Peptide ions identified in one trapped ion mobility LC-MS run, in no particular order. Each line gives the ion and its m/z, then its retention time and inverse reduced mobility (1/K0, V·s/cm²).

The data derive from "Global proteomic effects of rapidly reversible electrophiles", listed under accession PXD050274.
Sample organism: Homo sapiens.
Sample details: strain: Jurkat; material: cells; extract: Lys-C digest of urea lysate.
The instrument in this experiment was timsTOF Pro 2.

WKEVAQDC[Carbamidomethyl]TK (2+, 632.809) RT 17.2 min; 1/K0 = 0.880
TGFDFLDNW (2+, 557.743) RT 52.5 min; 1/K0 = 0.810
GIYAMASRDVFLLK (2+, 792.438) RT 38.4 min; 1/K0 = 1.088
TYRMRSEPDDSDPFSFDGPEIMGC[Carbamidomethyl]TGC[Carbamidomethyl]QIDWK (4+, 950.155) RT 40.1 min; 1/K0 = 0.873
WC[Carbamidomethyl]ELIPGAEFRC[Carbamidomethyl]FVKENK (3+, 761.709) RT 37.3 min; 1/K0 = 0.946
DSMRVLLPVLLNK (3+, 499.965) RT 42.1 min; 1/K0 = 0.765
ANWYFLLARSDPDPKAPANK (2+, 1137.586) RT 36.4 min; 1/K0 = 1.255
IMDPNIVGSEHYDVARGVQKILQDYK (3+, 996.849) RT 45.3 min; 1/K0 = 1.169
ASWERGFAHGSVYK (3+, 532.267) RT 24.2 min; 1/K0 = 0.811
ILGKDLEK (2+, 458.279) RT 19.7 min; 1/K0 = 0.795
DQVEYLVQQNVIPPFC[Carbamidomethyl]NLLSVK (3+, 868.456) RT 51.1 min; 1/K0 = 0.918
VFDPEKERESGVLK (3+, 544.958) RT 23.5 min; 1/K0 = 0.812
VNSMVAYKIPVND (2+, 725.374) RT 32.5 min; 1/K0 = 0.982
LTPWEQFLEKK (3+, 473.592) RT 38.7 min; 1/K0 = 0.711
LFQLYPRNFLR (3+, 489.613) RT 38.7 min; 1/K0 = 0.799
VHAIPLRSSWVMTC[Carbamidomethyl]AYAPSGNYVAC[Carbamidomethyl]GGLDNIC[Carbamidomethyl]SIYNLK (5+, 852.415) RT 42.6 min; 1/K0 = 1.044
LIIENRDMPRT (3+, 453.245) RT 25.7 min; 1/K0 = 0.733
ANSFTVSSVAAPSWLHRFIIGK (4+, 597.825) RT 43.1 min; 1/K0 = 0.846
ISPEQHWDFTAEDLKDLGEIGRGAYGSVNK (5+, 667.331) RT 39.7 min; 1/K0 = 0.929
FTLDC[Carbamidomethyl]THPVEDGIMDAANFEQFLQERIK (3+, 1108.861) RT 49.0 min; 1/K0 = 1.099
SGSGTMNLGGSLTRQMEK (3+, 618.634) RT 28.3 min; 1/K0 = 0.841
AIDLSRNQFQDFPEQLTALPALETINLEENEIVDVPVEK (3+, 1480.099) RT 53.0 min; 1/K0 = 1.233
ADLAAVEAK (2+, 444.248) RT 21.8 min; 1/K0 = 0.776